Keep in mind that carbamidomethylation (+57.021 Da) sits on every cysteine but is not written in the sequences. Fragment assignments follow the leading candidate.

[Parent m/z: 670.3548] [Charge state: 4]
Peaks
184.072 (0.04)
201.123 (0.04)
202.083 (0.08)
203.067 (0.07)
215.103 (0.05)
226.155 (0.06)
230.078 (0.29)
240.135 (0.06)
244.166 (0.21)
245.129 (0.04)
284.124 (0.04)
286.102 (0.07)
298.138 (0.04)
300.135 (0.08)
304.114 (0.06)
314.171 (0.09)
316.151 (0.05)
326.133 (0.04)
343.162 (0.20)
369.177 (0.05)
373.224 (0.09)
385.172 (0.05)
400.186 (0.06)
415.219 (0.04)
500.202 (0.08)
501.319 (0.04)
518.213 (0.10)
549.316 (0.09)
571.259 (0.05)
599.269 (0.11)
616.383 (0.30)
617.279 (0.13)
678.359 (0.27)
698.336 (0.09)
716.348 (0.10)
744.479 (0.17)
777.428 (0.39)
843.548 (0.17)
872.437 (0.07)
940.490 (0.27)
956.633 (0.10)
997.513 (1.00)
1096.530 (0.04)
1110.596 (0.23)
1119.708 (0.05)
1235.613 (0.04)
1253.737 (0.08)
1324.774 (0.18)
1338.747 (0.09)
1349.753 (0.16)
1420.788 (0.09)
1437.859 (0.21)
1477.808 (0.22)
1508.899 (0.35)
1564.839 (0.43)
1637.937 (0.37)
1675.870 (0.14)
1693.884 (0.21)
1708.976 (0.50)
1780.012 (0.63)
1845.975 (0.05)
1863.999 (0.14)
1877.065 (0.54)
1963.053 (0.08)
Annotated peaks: b2 203.07, y2-H2O 226.16, y2 244.17, b3-H2O 286.10, int DTV-H2O 298.14, b3 304.11, int VDV 314.17, int DTV 316.15, int KPF 373.22, b4-H2O 385.17, int TVDV 415.22, b5-H2O 500.20, y4-H2O 501.32, b5 518.21, b6-H2O 599.27, y5 616.38, b6 617.28, b7-H2O 698.34, b7 716.35, y6 744.48, y7 843.55, b9 872.44, y8 956.63, y11 1349.75, y12 1420.79, y13 1477.81, y14 1564.84, y15-H2O 1675.87, y15 1693.88, y17-H2O 1845.98, y17 1864.00, y18 1963.05
Best match: SDTVDVVVGLESGADDYIVKPFKPK [confident]
Chemical formula: C121H192N28O40
Theoretical neutral mass: 2677.3851 Da
Explained intensity: 37%
Bond coverage: 17 of 24
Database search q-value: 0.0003
Precursor neutral mass: 2677.390 Da
Residues the ladder does not order: S1-D2, V4-D5, D15-Y17, P21-K23, P24-K25

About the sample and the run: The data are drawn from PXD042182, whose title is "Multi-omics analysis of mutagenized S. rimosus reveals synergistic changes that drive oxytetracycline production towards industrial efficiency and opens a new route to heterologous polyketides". The sample material stems from Streptomyces rimosus subsp. rimosus. Sample conditions: material: cells. Digest: trypsin. The experiment used Q Exactive HF as its mass spectrometer. Fragment m/z values are singly charged equivalents where a charge could be assigned, and as recorded otherwise.